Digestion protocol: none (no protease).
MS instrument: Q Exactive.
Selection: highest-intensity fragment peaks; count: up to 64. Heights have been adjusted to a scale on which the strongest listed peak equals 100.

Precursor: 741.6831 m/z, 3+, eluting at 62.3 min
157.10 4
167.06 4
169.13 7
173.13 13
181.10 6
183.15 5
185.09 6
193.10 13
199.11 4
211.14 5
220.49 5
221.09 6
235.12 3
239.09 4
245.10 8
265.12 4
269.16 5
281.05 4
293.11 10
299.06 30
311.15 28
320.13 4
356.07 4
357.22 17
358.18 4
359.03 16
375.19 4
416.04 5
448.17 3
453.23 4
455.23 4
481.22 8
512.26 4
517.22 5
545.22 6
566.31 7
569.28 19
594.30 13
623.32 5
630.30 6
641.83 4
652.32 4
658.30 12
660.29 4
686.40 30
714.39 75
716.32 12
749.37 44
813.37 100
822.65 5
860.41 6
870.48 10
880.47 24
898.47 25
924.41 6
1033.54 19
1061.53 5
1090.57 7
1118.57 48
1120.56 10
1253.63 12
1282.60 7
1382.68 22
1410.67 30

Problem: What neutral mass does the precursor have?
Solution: 2222.027 Da, calculated as (m/z − 1.00728) × 3.

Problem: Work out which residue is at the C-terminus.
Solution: H = histidine.

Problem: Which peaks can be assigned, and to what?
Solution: 269.16 y2+; 455.23 y3+; 512.26 y4+; 569.28 y5+; 716.32 y6+; 813.37 y7+; 357.22 b3+; 714.39 b6+; 898.47 b8+; 1061.53 b9+; 1118.57 b10+; 1410.67 b12+; 652.32 y6-CH4SO+; 749.37 y7-CH4SO+; 924.41 y8-H2O+; 880.47 b8-H2O+; 173.13 a2+; 686.40 a6+; 870.48 a8+; 1033.54 a9+; 1090.57 a10+; 157.10 internal PS-CO; 185.09 internal PS; 193.10 internal YG-CO; 221.09 internal YG; 245.10 internal PM(+15.99); 265.12 internal YE-CO; 293.11 internal YE; 358.18 internal PPY; 448.17 internal M(+15.99)GGW; 545.22 internal PM(+15.99)GGW; 658.30 internal PM(+15.99)GGWL

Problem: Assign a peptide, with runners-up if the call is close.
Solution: SIRPPYPSYGYEPM(+15.99)GGWLH (secure, 99%)

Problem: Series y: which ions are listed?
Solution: y2, y3, y4, y5, y6 and y7.

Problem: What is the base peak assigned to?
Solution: It is y7+ at m/z 813.37: the last 7 residues (PMGGWLH), charge 1+.